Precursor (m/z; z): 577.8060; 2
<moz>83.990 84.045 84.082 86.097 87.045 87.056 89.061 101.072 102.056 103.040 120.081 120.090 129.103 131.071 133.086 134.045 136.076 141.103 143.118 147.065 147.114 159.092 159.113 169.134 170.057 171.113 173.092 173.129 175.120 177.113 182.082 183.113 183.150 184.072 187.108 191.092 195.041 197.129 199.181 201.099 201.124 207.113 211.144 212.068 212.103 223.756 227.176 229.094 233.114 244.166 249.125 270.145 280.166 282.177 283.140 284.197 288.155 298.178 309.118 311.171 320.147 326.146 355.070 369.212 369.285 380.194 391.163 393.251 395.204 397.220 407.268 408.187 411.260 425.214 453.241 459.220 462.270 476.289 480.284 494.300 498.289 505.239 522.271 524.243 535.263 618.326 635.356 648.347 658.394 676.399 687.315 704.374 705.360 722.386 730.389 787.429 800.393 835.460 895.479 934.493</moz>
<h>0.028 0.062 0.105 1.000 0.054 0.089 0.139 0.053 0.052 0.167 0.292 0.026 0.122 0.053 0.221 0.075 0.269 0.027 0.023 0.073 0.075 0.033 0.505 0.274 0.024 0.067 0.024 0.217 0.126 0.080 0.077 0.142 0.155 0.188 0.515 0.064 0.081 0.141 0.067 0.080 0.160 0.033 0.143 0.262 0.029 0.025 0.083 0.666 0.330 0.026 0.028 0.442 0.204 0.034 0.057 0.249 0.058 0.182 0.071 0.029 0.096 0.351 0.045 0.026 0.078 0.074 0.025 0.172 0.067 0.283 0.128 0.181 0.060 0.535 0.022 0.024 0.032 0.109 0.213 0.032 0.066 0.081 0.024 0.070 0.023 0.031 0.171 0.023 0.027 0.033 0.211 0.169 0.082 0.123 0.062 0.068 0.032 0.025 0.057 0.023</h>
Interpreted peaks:
- 134.045: y1
- 233.114: y2
- 320.147: y3
- 730.389: y7
- 229.094: b2
- 326.146: b3
- 425.214: b4
- 522.271: b5
- 635.356: b6
- 722.386: b7
- 835.460: b8
- 212.068: b2-NH3
- 309.118: b3-NH3
- 408.187: b4-NH3
- 505.239: b5-NH3
- 618.326: b6-NH3
- 704.374: b7-H2O
- 705.360: b7-NH3
- 87.056: a1
- 201.099: a2
- 397.220: a4
- 270.145: internal SIS-H2O
- 280.166: internal PIS-H2O
- 288.155: internal SIS
- 298.178: internal PIS
- 311.171: internal NPV
- 407.268: internal PVPI
- 411.260: internal PISI
- 494.300: internal PVPIS
- 86.097: L/I immonium
Interpretation: NNPVPISISVD
P(correct): 99%
Chemical formula: C50H83N13O18
Calculated mass: 1153.5979 Da
Error: -0.4 ppm
Matched intensity: 46%
Bonds covered: 9 of 10
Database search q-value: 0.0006
Neutral mass: 1153.597 Da
Cleavage: one end was not made by the enzyme

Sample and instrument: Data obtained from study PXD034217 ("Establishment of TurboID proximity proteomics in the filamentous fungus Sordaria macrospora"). The sample comes from Sordaria macrospora. Recorded for this sample: material: mycelium; medium: Sordaria Westergaard's medium with 50 nM biotin and 40 mg/L arginine; time: 4 days growth; treatment: biotin boost 10 µM, 30 min; extract: biotin affinity purification (Strep-Tactin). The peptides result from digestion with trypsin. Measured on Q Exactive HF. Where isotope peaks gave a fragment's charge, it was converted to its singly charged m/z.